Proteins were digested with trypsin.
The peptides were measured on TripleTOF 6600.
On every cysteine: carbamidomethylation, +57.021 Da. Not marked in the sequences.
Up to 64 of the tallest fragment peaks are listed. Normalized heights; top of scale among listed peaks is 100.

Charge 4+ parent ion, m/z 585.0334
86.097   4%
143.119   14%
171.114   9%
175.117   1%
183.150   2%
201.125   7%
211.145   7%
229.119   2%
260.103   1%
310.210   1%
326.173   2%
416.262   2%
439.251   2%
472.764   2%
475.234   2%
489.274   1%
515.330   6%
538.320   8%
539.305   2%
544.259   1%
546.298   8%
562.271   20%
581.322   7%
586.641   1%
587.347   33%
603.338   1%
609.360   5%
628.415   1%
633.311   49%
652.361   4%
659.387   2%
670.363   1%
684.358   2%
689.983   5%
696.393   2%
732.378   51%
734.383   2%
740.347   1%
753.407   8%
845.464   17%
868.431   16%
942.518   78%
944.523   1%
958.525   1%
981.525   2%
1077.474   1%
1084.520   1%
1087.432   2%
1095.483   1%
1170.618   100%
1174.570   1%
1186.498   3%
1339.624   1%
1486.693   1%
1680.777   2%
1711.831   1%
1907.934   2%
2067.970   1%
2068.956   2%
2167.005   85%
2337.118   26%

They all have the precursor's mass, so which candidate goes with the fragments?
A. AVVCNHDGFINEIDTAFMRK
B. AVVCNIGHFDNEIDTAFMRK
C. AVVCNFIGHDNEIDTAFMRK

B, which is AVVCNIGHFDNEIDTAFMRK.

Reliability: secure
Ion assignments: 581.322 y4; 652.361 y5; 753.407 y6; 868.431 y7; 981.525 y8; 1339.624 y11; 1486.693 y12; 1680.777 y14; 1907.934 y16; 2067.970 y17; 689.983 y17^3+; 2167.005 y18; 171.114 b2; 544.259 b5; 1095.483 b10-H2O; 143.119 a2; 2337.118 precursor; 86.097 imm(L/I); 2068.956 y17 isotope
Further peaks fit a co-eluting peptide: DLPLVASNWR (2+), giving 175.117 y1; 229.119 b2; 326.173 b3; 538.320 b5; 562.271 y4; 609.360 b6; 633.311 y5; 696.393 b7; 732.378 y6; 845.464 y7; 942.518 y8